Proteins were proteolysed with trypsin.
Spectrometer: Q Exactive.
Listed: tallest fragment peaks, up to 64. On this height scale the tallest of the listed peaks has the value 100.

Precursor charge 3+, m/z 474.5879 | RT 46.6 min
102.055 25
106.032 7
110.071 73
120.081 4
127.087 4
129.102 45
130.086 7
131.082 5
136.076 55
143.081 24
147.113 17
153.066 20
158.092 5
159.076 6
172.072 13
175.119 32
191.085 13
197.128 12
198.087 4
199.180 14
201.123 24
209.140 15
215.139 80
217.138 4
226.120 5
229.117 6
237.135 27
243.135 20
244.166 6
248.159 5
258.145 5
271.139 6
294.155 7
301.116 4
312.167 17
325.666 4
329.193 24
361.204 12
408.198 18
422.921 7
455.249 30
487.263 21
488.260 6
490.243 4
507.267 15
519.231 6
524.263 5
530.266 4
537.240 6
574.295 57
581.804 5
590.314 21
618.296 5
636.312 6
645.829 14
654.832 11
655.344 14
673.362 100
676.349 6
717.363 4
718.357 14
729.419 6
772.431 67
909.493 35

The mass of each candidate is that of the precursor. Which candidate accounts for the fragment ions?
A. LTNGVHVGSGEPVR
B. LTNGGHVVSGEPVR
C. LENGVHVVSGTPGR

C
Matching b and y ions: 4 for A, 3 for B and 12 for C.

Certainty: 0.99
Marked peaks:
175.119  y1
329.193  y3
487.263  y5
574.295  y6
673.362  y7
772.431  y8
909.493  y9
455.249  y9^2
590.314  y12^2
654.832  y13^2
243.135  b2
325.666  b6^2
158.092  y1-NH3
312.167  y3-NH3
581.804  y12-NH3^2
645.829  y13-H2O^2
215.139  a2
131.082  int(GT-CO)
159.076  int(GT)
172.072  int(NG)
209.140  int(VH-CO)
237.135  int(VH)
271.139  int(NGV)
294.155  int(GVH)
301.116  int(ENG)
408.198  int(NGVH)
102.055  imm(E)
110.071  imm(H)